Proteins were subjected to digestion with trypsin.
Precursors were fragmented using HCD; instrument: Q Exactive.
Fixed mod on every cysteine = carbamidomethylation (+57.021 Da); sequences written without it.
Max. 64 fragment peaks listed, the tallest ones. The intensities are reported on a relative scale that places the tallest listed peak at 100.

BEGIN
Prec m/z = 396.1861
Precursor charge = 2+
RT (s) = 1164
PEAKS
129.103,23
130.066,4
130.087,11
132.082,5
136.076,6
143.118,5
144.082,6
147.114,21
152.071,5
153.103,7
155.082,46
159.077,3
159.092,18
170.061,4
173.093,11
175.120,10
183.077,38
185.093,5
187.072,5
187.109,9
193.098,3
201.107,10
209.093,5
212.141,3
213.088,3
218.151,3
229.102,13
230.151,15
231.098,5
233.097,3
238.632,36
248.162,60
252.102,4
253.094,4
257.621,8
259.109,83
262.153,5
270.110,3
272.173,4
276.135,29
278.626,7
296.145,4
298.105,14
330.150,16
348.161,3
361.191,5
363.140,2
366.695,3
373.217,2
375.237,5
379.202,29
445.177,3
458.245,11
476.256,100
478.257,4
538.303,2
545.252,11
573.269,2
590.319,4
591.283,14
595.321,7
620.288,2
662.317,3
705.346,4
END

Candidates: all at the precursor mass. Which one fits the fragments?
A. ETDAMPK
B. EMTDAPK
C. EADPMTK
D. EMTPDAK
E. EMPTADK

Answer: C (EADPMTK).

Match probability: 0.99
Peak identities: y1-H2O at 129.10; y1-NH3 at 130.09; y1 at 147.11; int AD-CO at 159.08; a2 at 173.09; b2-H2O at 183.08; int DP-CO at 185.09; int AD at 187.07; int PM-CO at 201.11; int DP at 213.09; int PM at 229.10; y2-H2O at 230.15; int MT at 233.10; y4^2+ at 238.63; y2 at 248.16; y5^2+ at 296.15; b3-H2O at 298.11; int PMT at 330.15; y3-H2O at 361.19; y3 at 379.20; int DPMT at 445.18; y4-H2O at 458.25; y4 at 476.26; y5-H2O at 573.27; y5 at 591.28; y6 at 662.32